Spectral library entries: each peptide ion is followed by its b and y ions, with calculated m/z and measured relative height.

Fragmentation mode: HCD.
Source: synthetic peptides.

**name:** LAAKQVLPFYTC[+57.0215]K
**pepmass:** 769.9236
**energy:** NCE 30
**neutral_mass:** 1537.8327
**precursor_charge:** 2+
Peak m/z      norm. int.    ion
=========================================
147.113       7             y(1)
185.128       20            b(2)
256.166       9             b(3)
307.143       27            y(2)
384.261       10            b(4)
408.191       33            y(3)
411.266       1             b(8)++
512.319       25            b(5)
571.254       16            y(4)
611.388       24            b(6)
642.344       16            y(10)++
677.863       10            y(11)++
713.382       5             y(12)++
718.323       6             y(5)
724.472       26            b(7)
815.376       100           y(6)
928.460       40            y(7)
968.593       4             b(9)
1027.528      32            y(8)
1131.656      4             b(10)
1155.587      29            y(9)
1232.704      2             b(11)
1283.682      4             y(10)
1354.719      4             y(11)
1392.734      1             b(12)
$$$$

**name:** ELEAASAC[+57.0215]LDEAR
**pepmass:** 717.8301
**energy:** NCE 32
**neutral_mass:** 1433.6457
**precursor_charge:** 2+
Peak m/z      norm. int.    ion
=========================================
175.119       18            y(1)
243.134       45            b(2)
246.156       29            y(2)
372.177       24            b(3)
375.199       33            y(3)
382.174       5             y(6)++
417.692       1             y(7)++
443.214       8             b(4)
461.208       1             y(8)++
490.226       18            y(4)
514.251       4             b(5)
601.283       1             b(6)
603.310       40            y(5)
763.340       43            y(6)
834.377       45            y(7)
921.409       100           y(8)
992.447       59            y(9)
1063.484      45            y(10)
1192.526      23            y(11)
$$$$

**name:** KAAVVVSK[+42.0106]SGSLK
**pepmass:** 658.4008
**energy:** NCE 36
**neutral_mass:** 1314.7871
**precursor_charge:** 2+
Peak m/z      norm. int.    ion
=========================================
147.113       28            y(1)
200.139       16            b(2)
260.197       12            y(2)
271.176       27            b(3)
347.229       11            y(3)
370.245       37            b(4)
404.250       30            y(4)
469.313       20            b(5)
491.282       42            y(5)
568.382       12            b(6)
661.388       22            y(6)
748.420       75            y(7)
847.488       87            y(8)
946.557       100           y(9)
1045.625      33            y(10)
1116.662      52            y(11)
1169.689      6             b(12)
1187.699      31            y(12)
$$$$

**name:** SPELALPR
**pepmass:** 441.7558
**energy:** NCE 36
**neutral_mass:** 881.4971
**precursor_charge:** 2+
Peak m/z      norm. int.    ion
=========================================
175.119       15            y(1)
185.092       35            b(2)
272.172       35            y(2)
314.135       26            b(3)
385.256       20            y(3)
398.240       8             y(7)++
427.219       2             b(4)
456.293       88            y(4)
569.377       100           y(5)
698.420       96            y(6)
708.393       2             b(7)
795.472       6             y(7)
$$$$

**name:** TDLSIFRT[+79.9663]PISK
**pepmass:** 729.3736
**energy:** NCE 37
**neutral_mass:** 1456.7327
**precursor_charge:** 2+
Peak m/z      norm. int.    ion
=========================================
147.113       58            y(1)
217.082       83            b(2)
234.145       100           y(2)
330.166       26            b(3)
417.198       20            b(4)
444.282       33            y(4)
928.465       15            y(7)
$$$$

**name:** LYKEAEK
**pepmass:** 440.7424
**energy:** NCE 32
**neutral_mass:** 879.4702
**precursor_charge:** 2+
Peak m/z      norm. int.    ion
=========================================
147.113       21            y(1)
276.155       5             y(2)
277.155       9             b(2)
302.669       8             y(5)++
303.168       2             b(5)++
347.193       24            y(3)
384.200       25            y(6)++
405.250       1             b(3)
476.235       42            y(4)
534.292       4             b(4)
604.330       100           y(5)
605.329       32            b(5)
734.372       3             b(6)
767.393       72            y(6)
$$$$

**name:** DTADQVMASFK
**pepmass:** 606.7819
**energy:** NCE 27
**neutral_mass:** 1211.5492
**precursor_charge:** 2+
Peak m/z      norm. int.    ion
=========================================
147.113       15            y(1)
217.082       44            b(2)
288.119       6             b(3)
294.181       12            y(2)
381.213       27            y(3)
403.146       13            b(4)
405.713       5             y(7)++
452.250       32            y(4)
463.226       2             y(8)++
498.745       5             y(9)++
531.205       10            b(5)
549.268       3             y(10)++
583.291       67            y(5)
630.273       13            b(6)
682.359       52            y(6)
761.313       3             b(7)
810.418       45            y(7)
832.351       4             b(8)
925.445       97            y(8)
996.482       100           y(9)
$$$$